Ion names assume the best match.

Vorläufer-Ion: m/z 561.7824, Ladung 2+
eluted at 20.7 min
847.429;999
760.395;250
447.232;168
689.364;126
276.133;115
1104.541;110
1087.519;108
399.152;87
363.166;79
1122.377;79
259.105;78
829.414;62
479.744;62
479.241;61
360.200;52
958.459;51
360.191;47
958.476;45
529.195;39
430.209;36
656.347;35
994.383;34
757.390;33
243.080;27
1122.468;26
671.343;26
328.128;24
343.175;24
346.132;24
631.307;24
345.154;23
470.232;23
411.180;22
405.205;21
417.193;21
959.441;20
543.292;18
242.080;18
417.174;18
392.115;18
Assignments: 360.20 [y3+] | 447.23 [y4+] | 689.36 [y6+] | 760.40 [y7+] | 847.43 [y8+] | 276.13 [b2+] | 363.17 [b3+] | 343.18 [y3-NH3+] | 430.21 [y4-NH3+] | 543.29 [y5-NH3+] | 671.34 [y6-H2O+] | 829.41 [y8-H2O+] | 958.46 [y9-NH3+] | 479.24 [y9-H2O++] | 259.11 [b2-NH3+] | 345.15 [b3-H2O+] | 417.17 [b4-NH3+] | 479.74 [y9-H2O++ isotope]
Proposed sequence: FQSAELSGQR - 0.99
Mods: none
Precursor error: +3.3 ppm
Intensity explained: 72%
Bonds covered: 5 of 9
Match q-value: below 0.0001
Protein match: Aminopeptidase N (CCNA_03680, A0A0H3CCT8)
Protein positions: 262-271
Residues whose order the peaks leave open: F1-Q2, E5-L6, G8-R10

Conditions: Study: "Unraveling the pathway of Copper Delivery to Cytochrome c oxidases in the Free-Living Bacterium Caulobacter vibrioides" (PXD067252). The sample was obtained from Caulobacter vibrioides NA1000. Sample conditions: strain: NA1000; material: whole cells. The peptides result from digestion with trypsin. Instrument = timsTOF Pro.